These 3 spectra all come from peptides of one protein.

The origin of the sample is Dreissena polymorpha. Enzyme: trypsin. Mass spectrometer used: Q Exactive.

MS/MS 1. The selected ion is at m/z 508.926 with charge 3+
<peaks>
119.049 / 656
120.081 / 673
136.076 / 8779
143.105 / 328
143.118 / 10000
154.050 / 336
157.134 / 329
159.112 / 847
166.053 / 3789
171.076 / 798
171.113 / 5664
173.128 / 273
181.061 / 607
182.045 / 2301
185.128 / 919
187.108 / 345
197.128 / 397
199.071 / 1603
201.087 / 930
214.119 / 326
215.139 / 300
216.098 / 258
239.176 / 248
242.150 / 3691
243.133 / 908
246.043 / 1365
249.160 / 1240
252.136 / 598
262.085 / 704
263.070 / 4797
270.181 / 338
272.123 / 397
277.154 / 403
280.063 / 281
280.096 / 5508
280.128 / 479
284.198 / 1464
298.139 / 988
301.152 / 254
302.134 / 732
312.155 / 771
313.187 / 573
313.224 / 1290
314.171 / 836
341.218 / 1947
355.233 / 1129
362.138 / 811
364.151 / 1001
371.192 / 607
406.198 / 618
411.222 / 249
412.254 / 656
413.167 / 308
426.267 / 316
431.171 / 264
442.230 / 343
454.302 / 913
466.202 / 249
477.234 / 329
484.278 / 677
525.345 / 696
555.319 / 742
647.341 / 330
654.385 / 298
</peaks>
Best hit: AVAVIAEYLESVNM[+15.9949]
Estimated confidence: secure, 99%
Ions assigned: y1 (166.053); y2 (280.096); y4 (466.202); b2 (171.113); b3 (242.150); b4 (341.218); b5 (454.302); b6 (525.345); b7 (654.385); y2-CH4SO (216.098); y2-H2O (262.085); y2-NH3 (263.070); y3-NH3 (362.138); a2 (143.118); a4 (313.224); internal IA-CO (157.134); internal SV-CO (159.112); internal IA (185.128); internal SV (187.108); internal AE (201.087); internal VN (214.119); internal LE-CO (215.139); internal LE (243.133); internal YL-CO (249.160); internal VAV (270.181); internal YL (277.154); internal AVI (284.198); internal SVN (301.152); internal IAE (314.171); internal AVIA (355.233); internal AEY (364.151); internal EYL (406.198); internal IAEY (477.234); immonium Y (136.076)

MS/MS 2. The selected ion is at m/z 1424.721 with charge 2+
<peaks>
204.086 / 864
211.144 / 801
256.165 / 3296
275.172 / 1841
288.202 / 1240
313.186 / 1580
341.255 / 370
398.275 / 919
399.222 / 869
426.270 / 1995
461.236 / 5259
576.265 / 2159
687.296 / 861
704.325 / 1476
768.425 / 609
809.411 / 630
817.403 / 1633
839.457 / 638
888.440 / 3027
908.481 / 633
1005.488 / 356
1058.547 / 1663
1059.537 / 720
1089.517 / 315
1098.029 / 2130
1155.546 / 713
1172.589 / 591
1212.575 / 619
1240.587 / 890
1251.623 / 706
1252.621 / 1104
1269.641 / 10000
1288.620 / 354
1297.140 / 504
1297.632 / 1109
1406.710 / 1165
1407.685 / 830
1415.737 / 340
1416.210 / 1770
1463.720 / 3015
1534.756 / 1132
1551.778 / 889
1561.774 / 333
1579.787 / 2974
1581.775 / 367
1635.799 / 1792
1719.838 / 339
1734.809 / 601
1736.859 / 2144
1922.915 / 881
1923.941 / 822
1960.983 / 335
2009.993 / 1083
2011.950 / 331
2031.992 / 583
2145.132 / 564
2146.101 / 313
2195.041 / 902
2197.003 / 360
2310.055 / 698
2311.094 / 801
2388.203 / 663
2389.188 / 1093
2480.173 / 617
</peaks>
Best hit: AAIIGLDGGASWTTAGHPNGIALQDGEGAK
Estimated confidence: secure, 99%
Ions assigned: y3 (275.172); y5 (461.236); y6 (576.265); y7 (704.325); y8 (817.403); y9 (888.440); y11 (1058.547); y12 (1172.589); y13 (1269.641); y14 (1406.710); y15 (1463.720); y16 (1534.756); y17 (1635.799); y18 (1736.859); y19 (1922.915); y20++ (1005.488); y23 (2195.041); y23++ (1098.029); y24 (2310.055); y24++ (1155.546); y26 (2480.173); y26++ (1240.587); y27++ (1297.140); b3 (256.165); b5 (426.270); b9 (768.425); b10 (839.457); b17 (1579.787); b21 (1960.983); b23 (2145.132); b25 (2388.203); y7-NH3 (687.296); y13-H2O (1251.623); y13-NH3 (1252.621); y17-H2O++ (809.411); y18-NH3 (1719.838); y23-NH3++ (1089.517); y27-NH3++ (1288.620); b11-H2O (908.481); b17-H2O (1561.774); a5 (398.275); p-NH3++ (1416.210); internal ALQ (313.186); internal IGLD (399.222); y27++ M+1 (1297.632); b25 M+1 (2389.188)

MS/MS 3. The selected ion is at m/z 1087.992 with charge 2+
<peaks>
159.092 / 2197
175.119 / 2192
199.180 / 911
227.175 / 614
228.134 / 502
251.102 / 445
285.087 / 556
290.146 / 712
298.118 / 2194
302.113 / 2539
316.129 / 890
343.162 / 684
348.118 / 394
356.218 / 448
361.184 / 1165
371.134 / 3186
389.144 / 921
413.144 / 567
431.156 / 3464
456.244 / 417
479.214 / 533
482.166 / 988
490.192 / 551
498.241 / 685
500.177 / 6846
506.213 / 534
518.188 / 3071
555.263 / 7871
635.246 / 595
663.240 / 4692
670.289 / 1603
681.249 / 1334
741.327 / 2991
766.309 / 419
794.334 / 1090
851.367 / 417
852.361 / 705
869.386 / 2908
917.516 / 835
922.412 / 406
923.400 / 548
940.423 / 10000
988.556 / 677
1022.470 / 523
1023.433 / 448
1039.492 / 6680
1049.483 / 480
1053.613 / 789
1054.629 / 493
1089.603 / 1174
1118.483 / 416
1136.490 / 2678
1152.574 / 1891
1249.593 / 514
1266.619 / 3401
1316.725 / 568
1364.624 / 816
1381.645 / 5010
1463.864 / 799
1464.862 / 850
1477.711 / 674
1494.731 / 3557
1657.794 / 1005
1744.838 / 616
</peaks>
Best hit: [+42.0106]-SWDSYLDNLVAQADGHADR
Estimated confidence: secure, 99%
Ions assigned: y1 (175.119); y2 (290.146); y3 (361.184); y4 (498.241); y5 (555.263); y6 (670.289); y7 (741.327); y8 (869.386); y9 (940.423); y10 (1039.492); y11 (1152.574); y12 (1266.619); y13 (1381.645); y14 (1494.731); y15 (1657.794); y16 (1744.838); b2 (316.129); b3 (431.156); b4 (518.188); b5 (681.249); b6 (794.334); b9 (1136.490); y8-H2O (851.367); y8-NH3 (852.361); y9-H2O (922.412); y9-NH3 (923.400); y10-NH3 (1022.470); y12-NH3 (1249.593); y13-NH3 (1364.624); y14-NH3 (1477.711); b2-H2O (298.118); b3-H2O (413.144); b4-H2O (500.177); b5-H2O (663.240); b9-H2O (1118.483); a4 (490.192); internal NL (228.134); internal SY (251.102); internal WD (302.113); internal LDN (343.162); internal WDS-H2O (371.134); internal WDS (389.144); internal LDNL (456.244); internal DSYL (479.214); immonium W (159.092)
Looks chimeric with: IIEMDEENLTAGMVEQLLK, charge 2, m/z 1088.55; its peaks: b2 (227.175); b3 (356.218); y8 (917.516); y9 (988.556); y10 (1089.603); y12 (1316.725)

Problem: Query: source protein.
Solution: Profilin (DPMN_048050, A0A9D4I3M4).

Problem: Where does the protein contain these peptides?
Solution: SWDSYLDNLVAQADGHADR (2-20), AAIIGLDGGASWTTAGHPNGIALQDGEGAK (21-50), AVAVIAEYLESVNM (122-135).

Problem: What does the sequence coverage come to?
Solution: They account for 63 of the protein's 135 residues (47%).